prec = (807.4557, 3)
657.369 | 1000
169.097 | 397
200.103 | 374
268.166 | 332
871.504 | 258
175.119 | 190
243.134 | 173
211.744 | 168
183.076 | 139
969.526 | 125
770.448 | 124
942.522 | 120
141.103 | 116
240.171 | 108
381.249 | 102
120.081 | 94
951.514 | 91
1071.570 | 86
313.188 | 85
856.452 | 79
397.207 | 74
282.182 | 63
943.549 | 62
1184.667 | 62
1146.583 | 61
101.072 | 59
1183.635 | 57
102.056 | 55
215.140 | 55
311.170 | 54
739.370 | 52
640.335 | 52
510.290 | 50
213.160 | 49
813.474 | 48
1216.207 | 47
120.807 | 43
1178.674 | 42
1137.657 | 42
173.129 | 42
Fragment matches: [(101.072, "immonium Q"), (102.056, "immonium E"), (141.103, "internal PA-CO"), (169.097, "internal PA"), (173.129, "a2"), (175.119, "y1"), (213.160, "internal VL"), (215.140, "internal TL"), (243.134, "internal LE"), (268.166, "internal PAV"), (282.182, "internal LPA"), (311.170, "b3-H2O"), (381.249, "internal VLPA"), (510.290, "internal PAVLE"), (640.335, "y6-NH3"), (657.369, "y6"), (739.370, "b8-H2O"), (770.448, "y7"), (856.452, "b9"), (871.504, "y8"), (942.522, "y9"), (951.514, "b10-H2O"), (969.526, "b10"), (1071.570, "y10"), (1184.667, "y11")]
Plausible peptides: {"VTQGQGSVVLPAVLEATLPANTVR": "90%"}
PTMs: none; Calculated monoisotopic mass: 2419.3435 Da; Precursor error: +0.7 ppm; Share of listed intensity explained: 72%; Cleavages seen: 9 of 23; Source protein: NADH-quinone oxidoreductase (nuoG, Q0KCS4); Organism: Cupriavidus necator; Order not shown by the fragments: V1-V9, P11-V13, P19-V23

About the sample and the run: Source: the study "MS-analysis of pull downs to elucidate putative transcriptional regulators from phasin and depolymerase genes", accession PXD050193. The biological material was derived from Cupriavidus necator H16. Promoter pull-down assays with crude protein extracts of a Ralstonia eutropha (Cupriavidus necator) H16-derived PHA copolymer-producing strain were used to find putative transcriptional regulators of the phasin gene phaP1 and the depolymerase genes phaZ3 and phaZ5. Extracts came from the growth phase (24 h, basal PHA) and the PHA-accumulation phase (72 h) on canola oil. The sample: strain: Re2058/pCB113 (derived from H16); material: promoter pull-down eluate from crude protein extract; medium: mineral salts medium with canola oil and urea; treatment: promoter DNA pull-down. Proteolytic enzyme: trypsin. MS instrument: Q Exactive HF. Fragment m/z values are singly charged equivalents where a charge could be assigned, and as recorded otherwise.